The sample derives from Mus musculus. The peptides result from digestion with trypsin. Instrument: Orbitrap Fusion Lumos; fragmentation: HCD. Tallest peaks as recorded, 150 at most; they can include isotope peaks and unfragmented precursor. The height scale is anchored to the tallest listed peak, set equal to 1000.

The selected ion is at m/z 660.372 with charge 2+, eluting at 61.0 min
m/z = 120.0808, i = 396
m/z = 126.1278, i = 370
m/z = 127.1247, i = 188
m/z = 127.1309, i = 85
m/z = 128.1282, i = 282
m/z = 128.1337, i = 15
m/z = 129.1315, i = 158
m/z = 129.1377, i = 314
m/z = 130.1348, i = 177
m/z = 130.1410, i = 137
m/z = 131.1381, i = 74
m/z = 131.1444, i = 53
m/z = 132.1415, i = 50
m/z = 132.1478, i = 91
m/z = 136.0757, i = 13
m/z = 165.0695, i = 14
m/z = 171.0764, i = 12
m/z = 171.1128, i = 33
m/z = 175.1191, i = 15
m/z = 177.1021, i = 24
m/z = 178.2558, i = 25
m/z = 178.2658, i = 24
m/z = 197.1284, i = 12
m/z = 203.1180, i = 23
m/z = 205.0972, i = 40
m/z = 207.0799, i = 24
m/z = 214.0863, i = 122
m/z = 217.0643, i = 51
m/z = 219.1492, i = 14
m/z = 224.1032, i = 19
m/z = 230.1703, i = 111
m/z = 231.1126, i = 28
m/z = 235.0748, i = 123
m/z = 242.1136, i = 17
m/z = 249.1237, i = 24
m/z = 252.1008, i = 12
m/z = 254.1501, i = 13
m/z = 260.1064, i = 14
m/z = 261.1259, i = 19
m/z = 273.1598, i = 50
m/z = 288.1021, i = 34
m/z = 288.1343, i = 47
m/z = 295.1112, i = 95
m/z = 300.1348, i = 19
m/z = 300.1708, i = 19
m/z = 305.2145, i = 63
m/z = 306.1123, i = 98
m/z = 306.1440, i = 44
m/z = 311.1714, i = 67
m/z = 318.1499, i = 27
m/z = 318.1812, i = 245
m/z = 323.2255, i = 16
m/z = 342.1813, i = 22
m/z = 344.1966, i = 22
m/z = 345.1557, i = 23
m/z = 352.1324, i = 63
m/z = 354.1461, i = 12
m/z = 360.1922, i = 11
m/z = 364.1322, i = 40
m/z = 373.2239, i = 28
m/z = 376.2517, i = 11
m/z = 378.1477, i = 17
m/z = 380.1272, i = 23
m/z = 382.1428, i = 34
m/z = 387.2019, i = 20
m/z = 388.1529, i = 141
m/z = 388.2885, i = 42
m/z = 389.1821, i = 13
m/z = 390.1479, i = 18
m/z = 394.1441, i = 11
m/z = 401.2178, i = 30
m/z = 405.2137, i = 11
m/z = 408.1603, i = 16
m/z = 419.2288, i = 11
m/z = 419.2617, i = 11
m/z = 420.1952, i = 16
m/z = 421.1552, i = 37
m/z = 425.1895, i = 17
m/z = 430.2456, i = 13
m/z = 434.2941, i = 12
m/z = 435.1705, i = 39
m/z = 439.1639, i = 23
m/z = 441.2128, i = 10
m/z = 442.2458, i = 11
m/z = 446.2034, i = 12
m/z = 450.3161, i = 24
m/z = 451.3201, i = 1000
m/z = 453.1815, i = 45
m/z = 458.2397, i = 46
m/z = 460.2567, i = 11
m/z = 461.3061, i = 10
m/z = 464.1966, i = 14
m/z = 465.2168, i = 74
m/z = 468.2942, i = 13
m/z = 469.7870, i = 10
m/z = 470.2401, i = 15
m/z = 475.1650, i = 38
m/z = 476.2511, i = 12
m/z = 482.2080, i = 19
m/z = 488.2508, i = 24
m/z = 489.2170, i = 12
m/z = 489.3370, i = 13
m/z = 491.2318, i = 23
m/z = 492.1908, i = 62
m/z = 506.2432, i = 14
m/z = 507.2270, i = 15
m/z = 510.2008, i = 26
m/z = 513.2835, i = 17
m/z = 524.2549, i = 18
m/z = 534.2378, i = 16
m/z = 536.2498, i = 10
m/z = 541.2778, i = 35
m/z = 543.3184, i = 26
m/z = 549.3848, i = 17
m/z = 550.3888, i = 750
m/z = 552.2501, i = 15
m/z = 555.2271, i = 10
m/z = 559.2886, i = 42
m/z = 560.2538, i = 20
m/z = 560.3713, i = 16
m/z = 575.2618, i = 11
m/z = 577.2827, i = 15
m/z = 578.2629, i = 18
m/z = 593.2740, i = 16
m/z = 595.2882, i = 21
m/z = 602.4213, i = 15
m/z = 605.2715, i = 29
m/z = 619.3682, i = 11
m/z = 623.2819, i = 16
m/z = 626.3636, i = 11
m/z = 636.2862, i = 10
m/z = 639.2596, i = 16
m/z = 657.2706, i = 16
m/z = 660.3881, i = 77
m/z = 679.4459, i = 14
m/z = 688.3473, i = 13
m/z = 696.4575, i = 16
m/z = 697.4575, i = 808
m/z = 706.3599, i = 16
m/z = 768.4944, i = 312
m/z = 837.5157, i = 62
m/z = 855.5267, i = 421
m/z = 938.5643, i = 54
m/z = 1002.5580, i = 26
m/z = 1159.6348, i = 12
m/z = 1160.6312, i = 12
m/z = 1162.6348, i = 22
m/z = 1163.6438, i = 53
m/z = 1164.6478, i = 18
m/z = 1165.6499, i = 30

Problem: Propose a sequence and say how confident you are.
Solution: LGFM[+15.9949]SAFVK[+304.2071]
Chance of being right: 99%
Not ruled out: none close

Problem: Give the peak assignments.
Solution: {"120.0808": "imm. F", "126.1278": "reporter", "127.1247": "reporter", "127.1309": "reporter", "128.1282": "reporter", "128.1337": "reporter", "129.1315": "reporter", "129.1377": "reporter", "130.1348": "reporter", "130.1410": "reporter", "131.1381": "reporter", "131.1444": "reporter", "132.1415": "reporter", "132.1478": "reporter", "171.1128": "b2", "177.1021": "int(GF-CO)", "205.0972": "int(GF)", "207.0799": "int(M[+15.9949]S-CO)", "217.0643": "int(M[+15.9949]S-H2O)", "235.0748": "int(M[+15.9949]S)", "288.1021": "int(M[+15.9949]SA-H2O)", "288.1343": "int(SAF-H2O)", "295.1112": "int(FM[+15.9949])", "300.1708": "b3-H2O", "305.2145": "whole tag", "306.1123": "int(M[+15.9949]SA)", "306.1440": "int(SAF)", "318.1812": "b3", "352.1324": "int(GFM[+15.9949])", "364.1322": "int(FM[+15.9949]S-H2O)", "382.1428": "int(FM[+15.9949]S)", "401.2178": "b4-CH4SO", "405.2137": "int(SAFV)", "419.2617": "y5-H2O++", "434.2941": "y1-NH3", "439.1639": "int(GFM[+15.9949]S)", "451.3201": "y1", "453.1815": "int(FM[+15.9949]SA)", "465.2168": "b4", "488.2508": "b5-CH4SO", "524.2549": "a5", "534.2378": "b5-H2O", "550.3888": "y2", "552.2501": "b5", "559.2886": "b6-CH4SO", "595.2882": "a6", "605.2715": "b6-H2O", "623.2819": "b6", "679.4459": "y3-H2O", "697.4575": "y3", "706.3599": "b7-CH4SO", "768.4944": "y4", "837.5157": "y5-H2O", "855.5267": "y5", "938.5643": "y6-CH4SO", "1002.5580": "y6"}

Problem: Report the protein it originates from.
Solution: Dihydrolipoyllysine-residue succinyltransferase component of 2-oxoglutarate dehydrogenase complex, mitochondrial (Dlst, Q9D2G2), residues 279 to 287.

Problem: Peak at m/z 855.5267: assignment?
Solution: m/z 855.5267, ion y5, the last 5 residues (SAFVK), charge 1+.

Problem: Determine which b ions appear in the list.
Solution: b2, b3, b4, b5 and b6.